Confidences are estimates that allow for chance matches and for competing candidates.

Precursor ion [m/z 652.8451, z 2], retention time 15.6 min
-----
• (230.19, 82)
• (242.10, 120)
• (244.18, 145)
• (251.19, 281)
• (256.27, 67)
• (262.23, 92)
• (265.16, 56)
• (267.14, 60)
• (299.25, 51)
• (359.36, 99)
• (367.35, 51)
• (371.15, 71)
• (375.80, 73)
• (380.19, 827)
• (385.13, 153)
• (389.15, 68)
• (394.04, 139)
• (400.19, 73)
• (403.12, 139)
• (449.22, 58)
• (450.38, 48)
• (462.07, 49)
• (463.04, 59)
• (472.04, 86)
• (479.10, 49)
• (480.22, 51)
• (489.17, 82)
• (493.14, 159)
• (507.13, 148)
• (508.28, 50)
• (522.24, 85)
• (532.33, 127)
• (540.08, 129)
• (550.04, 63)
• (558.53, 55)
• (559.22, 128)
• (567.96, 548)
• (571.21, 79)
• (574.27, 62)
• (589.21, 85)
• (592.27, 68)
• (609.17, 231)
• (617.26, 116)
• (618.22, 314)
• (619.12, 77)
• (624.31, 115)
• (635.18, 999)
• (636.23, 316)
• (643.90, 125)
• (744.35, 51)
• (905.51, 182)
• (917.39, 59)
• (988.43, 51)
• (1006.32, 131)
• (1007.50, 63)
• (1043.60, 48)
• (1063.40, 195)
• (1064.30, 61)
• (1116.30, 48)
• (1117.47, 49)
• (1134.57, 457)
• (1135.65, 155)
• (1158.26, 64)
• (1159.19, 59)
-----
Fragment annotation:
m/z 567.96: y11^2
m/z 1134.57: y11
m/z 1063.40: y10
m/z 905.51: y8
m/z 1135.65: y11 13C
m/z 244.18: y2-H2O
m/z 1006.32: y9
m/z 532.33: y10^2
m/z 643.90: precursor-H2O^2
m/z 242.10: b3
m/z 617.26: y12^2
m/z 359.36: y6^2
m/z 262.23: y2
m/z 522.24: b11^2
m/z 400.19: b5
m/z 1007.50: y9 13C
m/z 1064.30: y10 13C
m/z 988.43: y9-H2O
m/z 299.25: b4
m/z 744.35: b8
m/z 1117.47: y11-NH3
m/z 1043.60: b11
Rank 1: AVAGTSTRPTTDK, almost certain
Modified residues: none
Calculated mass: 1303.6732 Da
Precursor mass error: +1.9 ppm
Backbone bonds with an ion: 8 of 12
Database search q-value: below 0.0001
Protein match: Putative rRNA methyltransferase YlbH (ylbH, O34331)
Location: 15-27
Residues the ladder does not order: S6-T7, P9-T11, D12-K13

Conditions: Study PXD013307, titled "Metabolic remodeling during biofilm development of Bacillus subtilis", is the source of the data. Sample species: Bacillus subtilis subsp. subtilis NCIB 3610 = ATCC 6051 = DSM 10. Sample details: strain: NCIB 3610; material: pellicle biofilm cells; time: 32 h. The digest was prepared with trypsin. Note that fragmentation was by HCD. Low-resolution MS/MS; allow 0.5 m/z on fragment masses.